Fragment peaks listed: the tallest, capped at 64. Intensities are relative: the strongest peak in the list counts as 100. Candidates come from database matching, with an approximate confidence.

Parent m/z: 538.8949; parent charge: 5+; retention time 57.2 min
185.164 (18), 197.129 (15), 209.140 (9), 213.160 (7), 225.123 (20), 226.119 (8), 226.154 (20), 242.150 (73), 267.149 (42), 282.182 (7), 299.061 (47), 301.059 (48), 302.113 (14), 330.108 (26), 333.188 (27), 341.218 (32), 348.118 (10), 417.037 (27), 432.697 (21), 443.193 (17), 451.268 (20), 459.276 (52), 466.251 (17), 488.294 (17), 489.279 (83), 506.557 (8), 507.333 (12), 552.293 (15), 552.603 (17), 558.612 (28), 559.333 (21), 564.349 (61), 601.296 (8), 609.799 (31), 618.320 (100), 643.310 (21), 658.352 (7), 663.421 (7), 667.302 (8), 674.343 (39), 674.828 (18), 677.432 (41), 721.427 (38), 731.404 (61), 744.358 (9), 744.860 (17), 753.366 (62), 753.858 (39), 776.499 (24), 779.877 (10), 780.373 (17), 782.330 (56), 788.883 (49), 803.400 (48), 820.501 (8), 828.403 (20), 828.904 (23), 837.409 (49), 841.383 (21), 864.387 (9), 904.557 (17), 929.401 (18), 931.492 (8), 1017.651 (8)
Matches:
* LQVLGPKPALPAGTEDTAKEDAANRK - fairly confident, 90%
Mods: none; Calculated mass: 2689.4399 Da; Precursor mass error: -0.7 ppm; Matched intensity: 36%
Ion assignments: 225.123: b2-NH3, 226.119: int(PAG), 242.150: b2, 282.182: int(PAL), 341.218: b3, 466.251: y8^2+, 488.294: y4, 507.333: int(PKPAL), 552.293: y10^2+, 558.612: y16^3+, 559.333: y5, 601.296: y11-NH3^2+, 609.799: y11^2+, 744.358: y14-H2O^2+, 744.860: y14-NH3^2+, 753.366: y14^2+, 779.877: y15-H2O^2+, 780.373: y15-NH3^2+, 788.883: y15^2+, 803.400: y7, 828.403: y16-H2O^2+, 828.904: y16-NH3^2+, 837.409: y16^2+, 904.557: b9, 931.492: y8, 1017.651: b10

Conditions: The origin of the sample is Homo sapiens. Experimental condition: material: saphenous vein tissue; clinical group: varicose vein; extract: 0.5 M NaCl extract. Spectra were acquired by HCD fragmentation.